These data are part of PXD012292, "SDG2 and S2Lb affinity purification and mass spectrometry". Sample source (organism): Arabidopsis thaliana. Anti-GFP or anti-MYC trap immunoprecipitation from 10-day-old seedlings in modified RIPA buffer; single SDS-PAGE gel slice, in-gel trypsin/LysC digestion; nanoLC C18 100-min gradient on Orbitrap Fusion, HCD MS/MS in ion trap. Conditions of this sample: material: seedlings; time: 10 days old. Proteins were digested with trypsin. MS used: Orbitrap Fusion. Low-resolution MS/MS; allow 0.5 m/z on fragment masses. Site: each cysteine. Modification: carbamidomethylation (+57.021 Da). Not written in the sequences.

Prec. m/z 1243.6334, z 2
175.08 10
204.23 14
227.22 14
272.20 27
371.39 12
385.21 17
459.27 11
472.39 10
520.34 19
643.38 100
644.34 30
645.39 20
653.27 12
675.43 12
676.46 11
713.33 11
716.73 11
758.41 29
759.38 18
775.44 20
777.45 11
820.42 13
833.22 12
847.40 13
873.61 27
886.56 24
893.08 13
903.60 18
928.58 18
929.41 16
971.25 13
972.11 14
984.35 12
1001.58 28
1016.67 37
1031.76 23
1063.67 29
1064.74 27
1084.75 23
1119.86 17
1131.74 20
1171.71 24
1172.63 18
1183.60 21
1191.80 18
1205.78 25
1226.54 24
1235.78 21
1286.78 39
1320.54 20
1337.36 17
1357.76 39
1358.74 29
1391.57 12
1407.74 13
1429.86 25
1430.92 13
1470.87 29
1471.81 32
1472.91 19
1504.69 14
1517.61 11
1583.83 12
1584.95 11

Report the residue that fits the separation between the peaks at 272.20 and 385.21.
Measured gap 113.01 versus residue mass 113.08: a match to leucine or isoleucine (L/I).

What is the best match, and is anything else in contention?
AAELYNLQILADGIQDDPGNVTR
Certainty: 0.99
Runners-up: n/a

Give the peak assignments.
ion	m/z
y6	643.38
y8	873.61
y9	1001.58
y11	1171.71
y12	1286.78
y13	1357.76
y14	1470.87
y15	1583.83
b3	272.20
b4	385.21
b7	775.44
b8	903.60
b9	1016.67
y4-NH3	472.39
b8-NH3	886.56
a5	520.34
y7 or b7-NH3	758.41
y6 isotope	644.34
y11 isotope	1172.63
y13 isotope	1358.74
y14 isotope	1471.81
y15 isotope	1584.95

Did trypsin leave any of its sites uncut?
Count: 0.

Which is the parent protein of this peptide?
Arogenate dehydratase 4, chloroplastic (ADT4, O22241), residues 275 to 297 (not unique: other genes encoding it, 4).